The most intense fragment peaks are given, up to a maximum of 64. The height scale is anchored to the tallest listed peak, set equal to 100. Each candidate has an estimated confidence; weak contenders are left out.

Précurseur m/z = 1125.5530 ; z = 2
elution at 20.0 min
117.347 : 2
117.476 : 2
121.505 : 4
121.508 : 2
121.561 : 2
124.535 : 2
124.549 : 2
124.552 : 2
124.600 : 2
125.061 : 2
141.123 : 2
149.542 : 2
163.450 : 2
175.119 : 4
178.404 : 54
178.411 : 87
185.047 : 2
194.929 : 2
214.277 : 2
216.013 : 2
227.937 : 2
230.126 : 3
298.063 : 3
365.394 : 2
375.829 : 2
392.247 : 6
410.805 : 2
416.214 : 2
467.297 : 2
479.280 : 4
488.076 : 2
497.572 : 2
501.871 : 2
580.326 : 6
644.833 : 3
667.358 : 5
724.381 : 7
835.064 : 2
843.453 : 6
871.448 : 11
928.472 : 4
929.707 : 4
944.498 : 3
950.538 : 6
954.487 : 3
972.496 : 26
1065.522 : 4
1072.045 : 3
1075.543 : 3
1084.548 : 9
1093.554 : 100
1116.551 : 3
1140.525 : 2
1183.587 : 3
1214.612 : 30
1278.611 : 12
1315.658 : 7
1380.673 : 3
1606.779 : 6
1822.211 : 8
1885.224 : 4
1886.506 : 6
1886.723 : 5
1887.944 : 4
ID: (+304.21)-SSTSGFTPGGGGSSVSM(+15.99)IASR
P(correct): 0.90
Also possible: none
PTMs: a TMTpro tag on the N-terminus and oxidation on M17; Error: -0.2 ppm; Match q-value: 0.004; Source protein: Nuclear autoantigenic sperm protein (NASP, P49321); Protein positions: 677-697; Species: Homo sapiens; Residues whose order the peaks leave open: P8-G10, G11-S20
Annotated peaks:
y1	175.119
y14	1278.611
b1	392.247
b2	479.280
b3	580.326
b4	667.358
b5	724.381
b6	871.448
b7	972.496
b10	1183.587
y14-CH4SO	1214.612
y15-CH4SO	1315.658
y18-CH4SO	1606.779
b7-H2O	954.487
a6	843.453
a7	944.498
prec-CH4SO++	1093.554
prec-H2O++	1116.551

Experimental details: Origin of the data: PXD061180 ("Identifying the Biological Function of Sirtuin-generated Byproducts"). The sample was sourced from Homo sapiens. Conditions of this sample: strain: HCT116; material: cell lysate; extract: soluble fraction after 48-58 °C heat gradient; multiplexed treatments: water control, O-acetyl-ADP-ribose, ADP-ribose, nicotinamide, NAD, AMP (1 mM each). Protein digestion was performed with trypsin. Acquisition details: instrument Orbitrap Fusion Lumos, fragmentation HCD.